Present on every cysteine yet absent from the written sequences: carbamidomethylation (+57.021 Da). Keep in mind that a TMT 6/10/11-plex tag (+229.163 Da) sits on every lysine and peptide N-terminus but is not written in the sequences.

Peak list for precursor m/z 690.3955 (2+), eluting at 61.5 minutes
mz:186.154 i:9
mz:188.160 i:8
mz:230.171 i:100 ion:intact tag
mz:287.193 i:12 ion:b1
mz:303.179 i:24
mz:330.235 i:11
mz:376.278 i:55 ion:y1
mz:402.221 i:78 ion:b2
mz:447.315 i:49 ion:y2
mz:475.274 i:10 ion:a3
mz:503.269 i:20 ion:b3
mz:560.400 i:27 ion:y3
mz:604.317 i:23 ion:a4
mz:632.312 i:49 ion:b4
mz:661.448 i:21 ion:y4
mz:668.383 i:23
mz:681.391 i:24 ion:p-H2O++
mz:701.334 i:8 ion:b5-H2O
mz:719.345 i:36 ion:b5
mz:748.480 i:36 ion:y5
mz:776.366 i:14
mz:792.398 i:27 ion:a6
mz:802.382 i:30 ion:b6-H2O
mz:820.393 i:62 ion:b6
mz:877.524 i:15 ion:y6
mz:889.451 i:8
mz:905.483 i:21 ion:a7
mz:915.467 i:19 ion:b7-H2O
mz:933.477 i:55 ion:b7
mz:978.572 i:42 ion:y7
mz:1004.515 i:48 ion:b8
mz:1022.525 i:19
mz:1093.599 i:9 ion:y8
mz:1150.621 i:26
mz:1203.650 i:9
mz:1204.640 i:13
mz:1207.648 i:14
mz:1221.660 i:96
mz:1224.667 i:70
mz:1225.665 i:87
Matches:
1. GDTESTLAK (firm)
PTMs: only the fixed ones
Chemical formula: C53[13C]8H104N12[15N]2O21
Theoretical neutral mass: 1378.7710 Da
Mass error: +4.0 ppm
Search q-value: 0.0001
Protein match: Flagellar hook-associated protein 2 (Dhaf_4166, B8FTT2)
Neutral mass: 1378.776 Da
Residues the ladder does not order: none

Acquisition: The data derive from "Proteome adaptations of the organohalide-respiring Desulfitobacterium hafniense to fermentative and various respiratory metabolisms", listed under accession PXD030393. organism=Desulfitobacterium hafniense DCB-2. Recorded for this sample: strain: DCB-2; material: cells; extract: OFF-Gel peptide fraction; fraction: 01. Digestion enzyme: trypsin. MS2 spectra: HCD, acquired on Orbitrap Fusion Lumos.